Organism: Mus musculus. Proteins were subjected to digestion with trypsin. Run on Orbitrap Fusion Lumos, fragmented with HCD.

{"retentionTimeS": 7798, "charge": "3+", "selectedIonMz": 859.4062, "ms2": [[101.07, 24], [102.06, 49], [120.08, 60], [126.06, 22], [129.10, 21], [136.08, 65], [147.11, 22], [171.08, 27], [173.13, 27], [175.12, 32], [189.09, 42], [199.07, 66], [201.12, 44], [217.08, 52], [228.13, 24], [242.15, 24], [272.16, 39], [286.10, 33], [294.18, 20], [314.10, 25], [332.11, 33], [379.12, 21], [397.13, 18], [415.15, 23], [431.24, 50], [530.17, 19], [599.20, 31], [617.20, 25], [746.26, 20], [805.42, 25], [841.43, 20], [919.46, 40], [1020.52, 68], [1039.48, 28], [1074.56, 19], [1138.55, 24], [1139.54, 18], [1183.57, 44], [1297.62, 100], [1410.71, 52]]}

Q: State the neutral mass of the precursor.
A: The value is 2575.197 Da, the product of (m/z − 1.00728) and 3.

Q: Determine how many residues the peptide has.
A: It contains 23 residues.

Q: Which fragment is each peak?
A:
147.11 → y1 +K
294.18 → y2 +F
431.24 → y3 +H
805.42 → y7
919.46 → y8 +N
1020.52 → y9 +T
1183.57 → y10 +Y
1297.62 → y11 +N
1410.71 → y12 +I
841.43 → y15(2+) +SAI
217.08 → b2 +ES
129.10 → y1-18
199.07 → b2-18
286.10 → b3-18
415.15 → b4-18
530.17 → b5-18
617.20 → b6-18
102.06 → a1
189.09 → a2
173.13 → internal LS-28
201.12 → internal LS
228.13 → internal IN
272.16 → internal LSA
314.10 → internal SED-18
332.11 → internal SED
120.08 → immonium F
136.08 → immonium Y

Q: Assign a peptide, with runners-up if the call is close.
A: {"ESSEDSFLSAIINYTNSSTVHFK": "high, 99%"}

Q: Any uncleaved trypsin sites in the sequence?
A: It has none.

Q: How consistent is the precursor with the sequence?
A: Error in ppm: -4.3 (calculated m/z 859.4099).

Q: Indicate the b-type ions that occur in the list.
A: b2.